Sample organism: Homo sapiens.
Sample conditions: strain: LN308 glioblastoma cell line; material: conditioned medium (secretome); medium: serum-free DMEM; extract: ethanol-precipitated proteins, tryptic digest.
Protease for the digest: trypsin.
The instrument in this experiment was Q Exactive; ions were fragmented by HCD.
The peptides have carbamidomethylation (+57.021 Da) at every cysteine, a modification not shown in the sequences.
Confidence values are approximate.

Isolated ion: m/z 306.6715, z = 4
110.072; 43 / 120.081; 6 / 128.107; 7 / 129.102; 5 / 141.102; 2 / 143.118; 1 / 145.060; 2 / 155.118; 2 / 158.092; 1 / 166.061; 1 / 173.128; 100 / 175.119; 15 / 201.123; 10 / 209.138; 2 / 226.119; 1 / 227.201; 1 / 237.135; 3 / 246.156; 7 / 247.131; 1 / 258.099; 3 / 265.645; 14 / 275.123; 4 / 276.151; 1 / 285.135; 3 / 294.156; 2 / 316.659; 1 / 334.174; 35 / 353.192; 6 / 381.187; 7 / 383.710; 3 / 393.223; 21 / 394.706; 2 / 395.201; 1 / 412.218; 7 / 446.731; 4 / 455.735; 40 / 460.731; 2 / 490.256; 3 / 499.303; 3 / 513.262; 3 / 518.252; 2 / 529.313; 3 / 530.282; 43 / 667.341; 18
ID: ISLSGVHHFAR, probability 0.99
Mass error: -0.2 ppm; Intensity explained: 89%; Cleavages seen: 9 of 10; Protein: Calsyntenin-1 (CLSTN1, O94985); Precursor neutral mass: 1222.657 Da; Order taken from the database: I1-S2
Interpreted peaks: {"y1": 175.12, "y2": 246.16, "y3": 393.22, "y4": 530.28, "y4^2": 265.65, "y5": 667.34, "y5^2": 334.17, "y6^2": 383.71, "y7^2": 412.22, "y8^2": 455.74, "b2": 201.12, "y1-NH3": 158.09, "y8-H2O^2": 446.73, "a2": 173.13, "internal SG": 145.06, "internal VH-CO": 209.14, "internal VH": 237.14, "internal HH-CO": 247.13, "internal HH": 275.12, "internal HF": 285.14, "internal GVH": 294.16, "internal SGVH": 381.19, "immonium H": 110.07, "immonium F": 120.08}